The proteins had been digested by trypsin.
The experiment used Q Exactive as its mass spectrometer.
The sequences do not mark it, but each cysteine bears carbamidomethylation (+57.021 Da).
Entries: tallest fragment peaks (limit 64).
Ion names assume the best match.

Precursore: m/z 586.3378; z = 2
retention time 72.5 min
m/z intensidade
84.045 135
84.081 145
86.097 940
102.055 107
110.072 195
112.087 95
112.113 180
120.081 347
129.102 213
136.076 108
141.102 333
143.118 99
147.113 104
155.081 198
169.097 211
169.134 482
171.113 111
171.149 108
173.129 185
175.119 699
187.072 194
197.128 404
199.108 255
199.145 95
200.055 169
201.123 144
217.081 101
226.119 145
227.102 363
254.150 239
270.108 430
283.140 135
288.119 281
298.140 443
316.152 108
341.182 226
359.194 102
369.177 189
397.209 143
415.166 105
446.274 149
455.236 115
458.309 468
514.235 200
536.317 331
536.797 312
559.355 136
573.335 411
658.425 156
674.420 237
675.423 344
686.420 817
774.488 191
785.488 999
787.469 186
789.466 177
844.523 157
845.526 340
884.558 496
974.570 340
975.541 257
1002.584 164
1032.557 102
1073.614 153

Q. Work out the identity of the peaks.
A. 175.119 y1+ +R | 458.309 y4+ +VLA | 573.335 y5+ +D | 686.420 y6+ +L | 785.488 y7+ +V | 884.558 y8+ +V | 187.072 b2+ +AN(+0.98) | 288.119 b3+ +T | 270.108 b3-H2O+ | 369.177 b4-H2O+ | 298.140 int. N(+0.98)TV-H2O | 316.152 int. N(+0.98)TV | 86.097 imm(L/I) | 112.087 imm(R-NH3)

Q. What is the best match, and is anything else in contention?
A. AN(+0.98)TVVLDVLAR
Confidence in the match: high

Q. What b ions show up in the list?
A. b2 and b3.

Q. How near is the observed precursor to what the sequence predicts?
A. That is an error of +0.2 ppm, since the calculated m/z is 586.3377.